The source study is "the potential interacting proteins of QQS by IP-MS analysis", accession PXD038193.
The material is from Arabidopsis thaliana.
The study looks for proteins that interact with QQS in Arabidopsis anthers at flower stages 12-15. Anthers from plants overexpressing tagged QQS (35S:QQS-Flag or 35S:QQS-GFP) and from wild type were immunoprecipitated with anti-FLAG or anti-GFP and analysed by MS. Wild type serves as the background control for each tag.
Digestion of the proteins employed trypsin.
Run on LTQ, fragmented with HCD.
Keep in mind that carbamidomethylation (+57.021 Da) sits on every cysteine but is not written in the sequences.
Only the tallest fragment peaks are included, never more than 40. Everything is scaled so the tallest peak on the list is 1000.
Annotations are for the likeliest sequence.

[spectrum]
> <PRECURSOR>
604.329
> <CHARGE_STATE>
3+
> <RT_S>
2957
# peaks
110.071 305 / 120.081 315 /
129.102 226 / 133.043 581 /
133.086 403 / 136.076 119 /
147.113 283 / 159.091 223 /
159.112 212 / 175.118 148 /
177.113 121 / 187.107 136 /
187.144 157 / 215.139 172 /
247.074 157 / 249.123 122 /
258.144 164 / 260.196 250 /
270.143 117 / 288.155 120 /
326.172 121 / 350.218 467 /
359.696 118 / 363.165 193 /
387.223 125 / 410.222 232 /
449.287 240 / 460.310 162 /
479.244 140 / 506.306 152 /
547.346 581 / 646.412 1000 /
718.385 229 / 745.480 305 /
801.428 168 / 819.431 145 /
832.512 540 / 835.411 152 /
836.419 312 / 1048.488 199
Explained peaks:
* 147.113 = y1 +K
* 260.196 = y2 +L
* 187.144 = y3²⁺ +L
* 460.310 = y4 +S
* 547.346 = y5 +S
* 646.412 = y6 +V
* 745.480 = y7 +V
* 832.512 = y8 +S
* 350.218 = b3 +VLH
* 449.287 = b4 +V
* 506.306 = b5 +G
* 718.385 = b7 +PD
* 359.696 = b7²⁺
* 819.431 = b8 +T
* 410.222 = b8²⁺
* 129.102 = y1-H2O
* 801.428 = b8-H2O
* 1048.488 = b10-H2O
* 159.112 = internal SV-CO
* 187.107 = internal SV
* 270.143 = internal SSL-H2O
* 288.155 = internal SSL
* 387.223 = internal VSSL
* 110.071 = imm. H
* 133.043 = imm. C(cam)
Rank 1: VLHVGPDTCSVVSSLLK
Confidence: 0.99
Molecular formula: C79H135N21O25S
Backbone bonds with an ion: 13 of 16
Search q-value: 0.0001
Source protein: Probable pectin methylesterase CGR2 (CGR2, Q9M2Y6)
Organism: Arabidopsis thaliana
Order taken from the database: V1-H3, P6-D7